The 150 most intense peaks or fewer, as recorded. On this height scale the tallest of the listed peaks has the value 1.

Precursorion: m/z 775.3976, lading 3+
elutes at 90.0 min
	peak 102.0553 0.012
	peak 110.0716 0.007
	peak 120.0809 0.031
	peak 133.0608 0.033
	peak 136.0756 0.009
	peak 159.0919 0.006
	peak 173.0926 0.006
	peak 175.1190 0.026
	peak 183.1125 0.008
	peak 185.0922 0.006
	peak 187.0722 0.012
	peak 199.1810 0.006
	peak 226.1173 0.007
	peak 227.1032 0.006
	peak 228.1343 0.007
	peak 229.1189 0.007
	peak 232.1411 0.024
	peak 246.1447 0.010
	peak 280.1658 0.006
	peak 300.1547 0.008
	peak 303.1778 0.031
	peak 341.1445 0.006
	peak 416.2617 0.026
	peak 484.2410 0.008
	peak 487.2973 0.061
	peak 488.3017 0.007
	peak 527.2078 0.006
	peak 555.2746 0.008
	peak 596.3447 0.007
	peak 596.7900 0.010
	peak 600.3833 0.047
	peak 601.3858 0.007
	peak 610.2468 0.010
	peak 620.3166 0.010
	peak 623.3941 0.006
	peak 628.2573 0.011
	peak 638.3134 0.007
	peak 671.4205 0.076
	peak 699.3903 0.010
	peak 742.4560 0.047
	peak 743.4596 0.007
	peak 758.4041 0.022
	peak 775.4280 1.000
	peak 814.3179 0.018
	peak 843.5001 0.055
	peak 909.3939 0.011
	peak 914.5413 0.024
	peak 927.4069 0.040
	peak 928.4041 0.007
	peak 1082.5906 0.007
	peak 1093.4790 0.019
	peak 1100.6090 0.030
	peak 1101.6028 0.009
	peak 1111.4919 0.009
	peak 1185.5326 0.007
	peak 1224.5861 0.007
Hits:
  ADGGPETGELPSIGEATAALALAGR	99%
Mods: none
Molecular formula: C98H162N28O37
Matched intensity: 37%
Cleavages seen: 17 of 24
Source protein: Pleckstrin homology-like domain family B member 1 (Phldb1, Q6PDH0)
Position in protein: 629-653
Neutral mass: 2323.171 Da
Residues whose order the peaks leave open: A1-D2, G3-E6, G8-E9, P11-S12, G14-E15
Peaks accounted for:
102.06,imm E
173.09,int. AT
175.12,y1
185.09,int. PS
187.07,b2
227.10,int. PE
232.14,y2
300.15,int. GEL
303.18,y3
341.14,int. GGPE
416.26,y4
484.24,int. PSIGE
487.30,y5
488.30,y5 isotope
527.21,b6
555.27,int. PSIGEA
600.38,y6
601.39,y6 isotope
610.25,b7-H2O
628.26,b7
671.42,y7
699.39,y15++
742.46,y8
743.46,y8 isotope
814.32,b9
843.50,y9
909.39,b10-H2O
914.54,y10
927.41,b10
928.40,b10 isotope
1082.59,y12-H2O
1093.48,b12-H2O
1100.61,y12
1101.60,y12 isotope
1111.49,b12
1224.59,b13

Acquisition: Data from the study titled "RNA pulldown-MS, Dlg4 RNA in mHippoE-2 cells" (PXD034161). Organism: Mus musculus. Sample details: strain: mHippoE-2; material: hippocampal cell line lysate; extract: RNA pulldown, streptavidin-agarose, biotin elution. Digestion was done with trypsin. Spectra were acquired on Q Exactive HF.